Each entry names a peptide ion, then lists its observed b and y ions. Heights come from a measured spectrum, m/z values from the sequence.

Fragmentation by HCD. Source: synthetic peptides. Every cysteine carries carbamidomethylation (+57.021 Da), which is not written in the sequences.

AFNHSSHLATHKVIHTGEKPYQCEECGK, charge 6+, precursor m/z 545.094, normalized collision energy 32
147.11;40% "y1"
204.13;53% "y2"
219.11;49% "b2"
364.16;79% "y3"
391.17;32% "b7²⁺"
444.56;22% "b12³⁺"
447.71;21% "b8²⁺"
455.67;9% "y7²⁺"
470.21;7% "b4"
483.23;13% "b9²⁺"
493.21;71% "y4"
533.76;24% "b10²⁺"
560.96;38% "b15³⁺"
574.91;17% "y14³⁺"
585.73;20% "y9²⁺"
602.29;13% "b11²⁺"
622.25;37% "y5"
645.63;18% "y16³⁺"
649.78;22% "y10²⁺"
656.67;18% "b18³⁺"
666.33;14% "b12²⁺"
688.33;35% "y17³⁺"
742.81;33% "y12²⁺"
767.70;14% "y19³⁺"
782.28;100% "y6"
791.38;28% "y20³⁺"
793.33;51% "y13²⁺"
861.86;19% "y14²⁺"
1170.46;29% "y9"

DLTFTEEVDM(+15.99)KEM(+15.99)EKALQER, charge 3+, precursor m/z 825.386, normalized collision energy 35
175.12;46% "y1"
229.12;100% "b2"
304.16;13% "y2"
330.17;58% "b3"
372.72;2% "y6²⁺"
432.22;27% "y3"
477.23;3% "b4"
510.76;3% "y8²⁺"
545.30;26% "y4"
575.28;5% "y9²⁺"
578.28;5% "b5"
616.34;44% "y5"
639.33;12% "y10²⁺"
712.85;20% "y11²⁺"
744.44;23% "y6"
770.36;14% "y12²⁺"
819.89;12% "y13²⁺"
873.48;16% "y7"
884.42;10% "y14²⁺"
948.94;12% "y15²⁺"
999.46;19% "y16²⁺"
1020.51;8% "y8"
1073.00;6% "y17²⁺"
1123.52;5% "y18²⁺"
1149.56;10% "y9"
1277.65;3% "y10"

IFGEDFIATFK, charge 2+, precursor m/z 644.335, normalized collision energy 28
147.11;2% "y1"
261.16;26% "b2"
294.18;4% "y2"
318.18;5% "b3"
395.23;9% "y3"
447.22;2% "b4"
466.27;14% "y4"
485.75;1% "y8²⁺"
562.25;3% "b5"
579.35;5% "y5"
587.79;9% "y10²⁺"
709.32;2% "b6"
726.42;8% "y6"
822.40;1% "b7"
841.45;15% "y7"
893.44;1% "b8"
970.49;8% "y8"
1027.51;100% "y9"
1174.58;30% "y10"

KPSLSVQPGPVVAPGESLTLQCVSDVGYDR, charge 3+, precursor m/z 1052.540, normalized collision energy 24
175.12;12% "y1"
226.15;3% "b2"
290.15;15% "y2"
426.27;4% "b4"
453.21;13% "y3"
496.28;3% "b10²⁺"
510.23;83% "y4"
545.82;17% "b11²⁺"
595.35;19% "b12²⁺"
599.76;5% "y10²⁺"
609.30;29% "y5"
612.37;11% "b6"
630.87;21% "b13²⁺"
656.30;2% "y11²⁺"
679.40;3% "b14²⁺"
706.83;4% "y12²⁺"
724.33;28% "y6"
740.43;61% "b7"
763.37;4% "y13²⁺"
772.43;11% "b16²⁺"
811.36;61% "y7"
815.94;12% "b17²⁺"
872.49;13% "b18²⁺"
894.50;9% "b9"
910.43;27% "y8"
923.01;29% "b19²⁺"
948.44;95% "y17²⁺"
979.55;17% "b20²⁺"
983.96;30% "y18²⁺"
1043.58;24% "b21²⁺"
1070.46;64% "y9"
1090.63;17% "b11"
1123.60;14% "b22²⁺"
1131.56;6% "y21²⁺"
1173.13;9% "b23²⁺"
1189.69;39% "b12"
1198.52;58% "y10"
1208.59;28% "y23²⁺"
1216.65;7% "b24²⁺"
1260.73;100% "b13"
1274.16;5% "b25²⁺"
1311.60;25% "y11"
1323.69;22% "b26²⁺"
1352.20;2% "b27²⁺"
1412.65;39% "y12"
1433.74;2% "b28²⁺"
1491.25;2% "b29²⁺"
1525.73;7% "y13"
1543.85;4% "b16"
1612.76;8% "y14"
1630.88;4% "b17"
1743.96;5% "b18"
1798.83;3% "y16"
1895.88;23% "y17"
1958.10;3% "b20"
1966.92;5% "y18"

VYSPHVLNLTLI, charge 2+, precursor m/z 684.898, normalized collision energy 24
132.10;14% "y1"
245.19;83% "y2"
263.14;19% "b2"
346.23;12% "y3"
350.17;8% "b3"
455.74;4% "b8²⁺"
459.32;3% "y4"
512.28;12% "b9²⁺"
562.81;55% "b10²⁺"
573.36;2% "y5"
584.28;4% "b5"
619.35;38% "b11²⁺"
635.36;2% "y11²⁺"
683.35;9% "b6"
686.44;3% "y6"
796.44;10% "b7"
910.48;12% "b8"
1019.62;9% "y9"
1023.56;41% "b9"
1124.61;100% "b10"
1237.69;22% "b11"
1269.72;2% "y11"

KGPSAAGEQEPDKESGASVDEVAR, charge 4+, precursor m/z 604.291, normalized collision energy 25
175.12;3% "y1"
186.12;1% "b2"
237.64;1% "y4²⁺"
246.16;9% "y2"
295.15;7% "y5²⁺"
344.68;9% "y6²⁺"
345.22;15% "y3"
349.68;4% "b8²⁺"
370.21;1% "b4"
388.20;5% "y7²⁺"
413.71;7% "b9²⁺"
423.72;1% "y8²⁺"
441.25;3% "b5"
474.27;20% "y4"
478.23;16% "b10²⁺"
487.24;7% "y14³⁺"
512.28;5% "b6"
523.58;1% "b16³⁺"
547.26;2% "b17³⁺"
560.27;1% "y11²⁺"
569.30;4% "b7"
572.94;1% "y16³⁺"
576.27;5% "b18³⁺"
589.29;100% "y5"
609.29;1% "b19³⁺"
624.31;1% "y12²⁺"
647.63;1% "b20³⁺"
648.31;1% "b13²⁺"
681.83;1% "y13²⁺"
688.36;13% "y6"
698.35;10% "b8"
712.84;3% "b14²⁺"
730.35;23% "y14²⁺"
747.35;1% "b23³⁺"
756.35;4% "b15²⁺"
775.39;9% "y7"
784.86;16% "b16²⁺"
794.88;3% "y15²⁺"
820.38;23% "b17²⁺"
826.41;7% "b9"
858.91;1% "y16²⁺"
863.90;29% "b18²⁺"
903.45;1% "y9"
913.43;4% "b19²⁺"
955.45;10% "b10"
970.95;2% "b20²⁺"
987.46;1% "y19²⁺"
990.49;1% "y10"
1035.47;2% "b21²⁺"
1167.53;1% "b12"

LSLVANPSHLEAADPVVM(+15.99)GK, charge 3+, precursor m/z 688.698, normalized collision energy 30
147.11;21% "y1"
201.12;74% "b2"
204.13;18% "y2"
314.21;28% "b3"
323.68;13% "y6²⁺"
351.17;32% "y3"
413.28;8% "b4"
450.24;20% "y4"
549.31;6% "y5"
641.83;11% "y12²⁺"
646.36;78% "y6"
685.34;9% "y13²⁺"
733.87;55% "y14²⁺"
761.39;15% "y7"
790.89;30% "y15²⁺"
826.41;100% "y16²⁺"
832.42;15% "y8"
875.94;46% "y17²⁺"
903.46;23% "y9"
932.49;24% "y18²⁺"
976.00;24% "y19²⁺"
1032.50;19% "y10"

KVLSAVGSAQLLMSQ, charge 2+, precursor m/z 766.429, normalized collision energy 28
147.08;100% "y1"
228.17;3% "b2"
234.11;95% "y2"
341.25;7% "b3"
365.15;31% "y3"
471.27;8% "b10²⁺"
478.23;11% "y4"
499.32;6% "b5"
527.82;14% "b11²⁺"
584.36;7% "b12²⁺"
591.32;5% "y5"
598.39;19% "b6"
655.41;5% "b7"
693.39;11% "b14²⁺"
813.48;8% "b9"
877.44;6% "y8"
934.47;5% "y9"
941.54;10% "b10"
1054.63;24% "b11"
1167.71;28% "b12"
1298.75;21% "b13"
1385.78;5% "b14"

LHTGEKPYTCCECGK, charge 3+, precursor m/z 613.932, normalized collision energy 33
147.11;10% "y1"
204.13;19% "y2"
251.15;100% "b2"
352.20;9% "b3"
364.16;26% "y3"
382.21;1% "b7²⁺"
407.14;2% "y6²⁺"
457.66;1% "y7²⁺"
493.21;6% "y4"
514.26;1% "b9²⁺"
538.26;4% "b5"
587.72;16% "y9²⁺"
651.77;15% "y10²⁺"
653.24;13% "y5"
666.36;2% "b6"
674.29;1% "b11²⁺"
738.82;2% "b12²⁺"
744.80;13% "y12²⁺"
795.32;49% "y13²⁺"
813.27;17% "y6"
847.34;1% "b14²⁺"
863.85;4% "y14²⁺"
914.32;24% "y7"
1077.38;10% "y8"
1174.43;51% "y9"
1302.53;2% "y10"

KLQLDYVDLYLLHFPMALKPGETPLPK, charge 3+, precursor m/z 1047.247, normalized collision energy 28
242.19;8% "b2"
244.17;41% "y2"
370.24;11% "b3"
454.30;15% "y4"
483.33;7% "b4"
555.35;13% "y5"
598.36;15% "b5"
626.33;13% "b10²⁺"
682.88;7% "b11²⁺"
689.89;12% "y13²⁺"
761.42;5% "b6"
763.43;11% "y14²⁺"
807.95;78% "b13²⁺"
831.96;21% "y15²⁺"
838.47;37% "y8"
860.49;5% "b7"
881.48;94% "b14²⁺"
888.50;8% "y16²⁺"
975.51;19% "b8"
1026.57;7% "y18²⁺"
1083.11;11% "y19²⁺"
1087.59;11% "b18²⁺"
1088.60;24% "b9"
1140.63;19% "y20²⁺"
1151.64;17% "b19²⁺"
1190.16;11% "y21²⁺"
1251.66;10% "b10"
1271.69;13% "y22²⁺"
1329.21;15% "y23²⁺"
1343.72;8% "b23²⁺"
1364.75;10% "b11"
1378.78;100% "y13"
1385.75;9% "y24²⁺"
1449.78;21% "y25²⁺"
1477.83;29% "b12"
1506.32;7% "y26²⁺"
1525.84;19% "y14"